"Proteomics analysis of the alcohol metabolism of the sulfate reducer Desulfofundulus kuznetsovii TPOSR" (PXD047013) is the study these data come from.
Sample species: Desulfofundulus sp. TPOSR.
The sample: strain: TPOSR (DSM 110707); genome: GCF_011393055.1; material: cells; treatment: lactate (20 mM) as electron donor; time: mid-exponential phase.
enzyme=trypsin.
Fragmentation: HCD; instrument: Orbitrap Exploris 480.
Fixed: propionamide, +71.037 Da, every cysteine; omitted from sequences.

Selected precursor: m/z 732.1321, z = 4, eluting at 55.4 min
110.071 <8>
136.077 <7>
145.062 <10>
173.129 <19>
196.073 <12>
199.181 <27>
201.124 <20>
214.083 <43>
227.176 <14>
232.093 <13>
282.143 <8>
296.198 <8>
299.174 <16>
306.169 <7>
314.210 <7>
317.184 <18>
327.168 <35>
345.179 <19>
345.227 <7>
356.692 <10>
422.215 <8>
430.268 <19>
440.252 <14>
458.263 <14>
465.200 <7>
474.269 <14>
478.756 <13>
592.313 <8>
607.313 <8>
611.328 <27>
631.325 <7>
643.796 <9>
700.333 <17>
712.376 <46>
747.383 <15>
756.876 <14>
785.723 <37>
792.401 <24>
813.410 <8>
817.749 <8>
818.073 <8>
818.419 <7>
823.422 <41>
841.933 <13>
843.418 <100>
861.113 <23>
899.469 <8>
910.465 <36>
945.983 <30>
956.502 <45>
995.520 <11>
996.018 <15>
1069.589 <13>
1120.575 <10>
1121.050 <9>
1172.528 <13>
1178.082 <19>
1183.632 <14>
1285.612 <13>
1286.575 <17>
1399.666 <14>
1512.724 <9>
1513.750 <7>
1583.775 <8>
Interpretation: GSSLLIDSYVAHVGDDINLIMTHELGR
Conf.: 0.99
Modified residues: none | Mass error: +9.9 ppm | Share of listed intensity explained: 81% | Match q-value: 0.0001 | Neutral mass: 2924.499 Da | Residues whose order the peaks leave open: G1-S2, S8-Y9, G14-I17, L25-R27
Peak assignments:
H immonium	110.071
Y immonium	136.077
b2	145.062
internal SL-CO	173.129
internal LL-CO	199.181
internal SL	201.124
b3-H2O	214.083
internal LL	227.176
b3	232.093
internal SLL-H2O	296.198
y5++	306.169
internal SLL	314.210
a4	317.184
b4-H2O	327.168
b4	345.179
y3	345.227
y6++	356.692
y7++	422.215
a5	430.268
b5-H2O	440.252
b5	458.263
internal DSYV	465.200
y4	474.269
y8++	478.756
y10++	592.313
y16+++	607.313
y5	611.328
y6	712.376
y20+++	747.383
y21+++	785.723
y14++	792.401
y22+++	823.422
y15++	841.933
y7	843.418
y23+++	861.113
y16++	910.465
y17++	945.983
y8	956.502
y18++	995.520
y18++ 13C	996.018
y9	1069.589
y20++	1120.575
y21++	1178.082
y10	1183.632